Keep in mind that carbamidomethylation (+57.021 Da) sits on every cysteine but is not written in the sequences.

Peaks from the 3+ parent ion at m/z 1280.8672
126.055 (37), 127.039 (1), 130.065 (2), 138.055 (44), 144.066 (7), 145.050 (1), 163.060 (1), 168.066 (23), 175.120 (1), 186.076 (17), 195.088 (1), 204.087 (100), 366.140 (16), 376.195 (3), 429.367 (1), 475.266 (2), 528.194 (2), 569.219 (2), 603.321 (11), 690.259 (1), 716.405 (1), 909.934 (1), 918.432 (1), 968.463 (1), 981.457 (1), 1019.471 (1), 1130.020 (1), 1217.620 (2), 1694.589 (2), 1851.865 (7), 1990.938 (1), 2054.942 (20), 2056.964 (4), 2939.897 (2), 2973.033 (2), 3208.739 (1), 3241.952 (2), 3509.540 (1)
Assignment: WTNDLGSN(+1987.71)M(+15.99)TIGAVNSR at M+1
Certainty: probable
Mods: an N-glycan of composition HexNAc5Hex6 on N8 and oxidation on M9 | Theoretical neutral mass: 3838.5719 Da | Share of listed intensity explained: 78% | Source protein: Avidin (AVD, P02701) | Protein's organism: Gallus gallus | Observed mass: 3839.580 Da (M+1 peak) | Residues the ladder does not order: W1-T10, G12-A13, N15-S16
Interpreted peaks: 138.055: ox HexNAc fragment; 144.066: ox HexNAc fragment; 168.066: ox HexNAc-2H2O; 175.120: y1; 186.076: ox HexNAc-H2O; 204.087: ox HexNAc; 366.140: ox HexHexNAc; 376.195: y3; 475.266: y4; 528.194: ox Hex2HexNAc; 603.321: y6; 716.405: y7; 1851.865: Y0; 2054.942: Y1

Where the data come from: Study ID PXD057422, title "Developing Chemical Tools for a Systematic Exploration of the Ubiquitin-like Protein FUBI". The sample was taken from Homo sapiens. Conditions of this sample: strain: HEK293T; material: cell lysate pulldown; extract: neutravidin affinity pulldown. Protease: trypsin. The peptides were measured on Orbitrap Exploris 480. Fragments with a clear isotope pattern were recalculated as singly charged ions.